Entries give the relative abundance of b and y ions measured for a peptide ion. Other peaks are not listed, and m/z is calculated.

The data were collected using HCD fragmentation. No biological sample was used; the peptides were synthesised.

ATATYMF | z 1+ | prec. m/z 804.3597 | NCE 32
173.092 238 <b2>
297.127 833 <y2>
345.177 999 <b4>
460.190 380 <y3>
508.240 951 <b5>
639.281 619 <b6>

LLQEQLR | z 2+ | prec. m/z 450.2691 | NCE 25
175.119 60 <y1>
227.175 240 <b2>
288.203 50 <y2>
337.185 120 <y5^2+>
355.234 40 <b3>
393.727 110 <y6^2+>
416.262 80 <y3>
545.304 290 <y4>
673.363 999 <y5>
786.447 140 <y6>

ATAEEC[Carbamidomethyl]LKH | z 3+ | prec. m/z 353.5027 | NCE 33
156.077 999 <y1>
173.092 669 <b2>
279.147 50 <y4^2+>
284.172 200 <y2>
343.668 20 <y5^2+>
397.256 80 <y3>
408.189 40 <y6^2+>
443.708 50 <y7^2+>
557.286 130 <y4>
686.329 140 <y5>
815.372 90 <y6>
886.409 20 <y7>

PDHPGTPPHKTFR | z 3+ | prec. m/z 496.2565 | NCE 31
175.119 100 <y1>
213.087 30 <b2>
344.698 60 <y5^2+>
350.146 250 <b3>
393.224 20 <y6^2+>
423.235 120 <y3>
441.751 460 <y7^2+>
492.275 30 <y8^2+>
520.785 60 <y9^2+>
551.330 180 <y4>
569.312 999 <y10^2+>
605.268 30 <b6>
637.841 60 <y11^2+>
688.389 130 <y5>
785.442 160 <y6>
882.494 140 <y7>
1040.564 30 <y9>
1137.616 30 <y10>

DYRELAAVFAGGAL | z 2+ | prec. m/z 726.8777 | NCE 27
132.102 120 <y1>
203.139 230 <y2>
260.160 70 <y3>
317.182 180 <y4>
388.219 170 <y5>
410.203 50 <b7^2+>
435.199 20 <b3>
459.738 230 <b8^2+>
533.272 500 <b9^2+>
535.287 280 <y6>
564.241 20 <b4>
568.790 350 <b10^2+>
597.301 340 <b11^2+>
625.812 330 <b12^2+>
634.356 60 <y7>
661.330 50 <b13^2+>
677.325 70 <b5>
705.393 20 <y8>
748.362 130 <b6>
776.430 10 <y9>
819.400 350 <b7>
918.468 999 <b8>
1065.536 450 <b9>
1136.573 350 <b10>
1193.595 150 <b11>
1250.616 210 <b12>
1321.654 80 <b13>

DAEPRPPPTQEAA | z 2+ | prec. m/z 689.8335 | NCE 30
161.092 260 <y2>
187.071 559 <b2>
290.135 70 <y3>
316.114 390 <b3>
333.664 70 <b6^2+>
382.190 100 <b7^2+>
418.193 30 <y4>
430.717 50 <b8^2+>
481.241 60 <b9^2+>
532.280 190 <y10^2+>
545.270 210 <b10^2+>
569.268 999 <b5>
609.791 659 <b11^2+>
616.294 40 <y6>
632.320 40 <y12^2+>
645.310 360 <b12^2+>
666.321 50 <b6>
713.346 60 <y7>
763.373 50 <b7>
810.399 430 <y8>
961.474 300 <b9>
1063.553 230 <y10>
1089.532 310 <b10>
1192.596 20 <y11>
1218.575 160 <b11>

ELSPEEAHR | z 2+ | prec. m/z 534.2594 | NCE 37
175.119 170 <y1>
312.178 20 <y2>
330.166 20 <b3>
369.680 380 <y6^2+>
383.215 100 <y3>
512.258 210 <y4>
641.300 250 <y5>
738.353 999 <y6>

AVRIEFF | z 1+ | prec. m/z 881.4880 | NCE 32
166.086 79 <y1>
171.113 447 <b2>
313.155 210 <y2>
327.214 933 <b3>
440.298 118 <b4>
569.341 999 <b5>
711.382 92 <y5>
716.409 408 <b6>
810.451 92 <y6>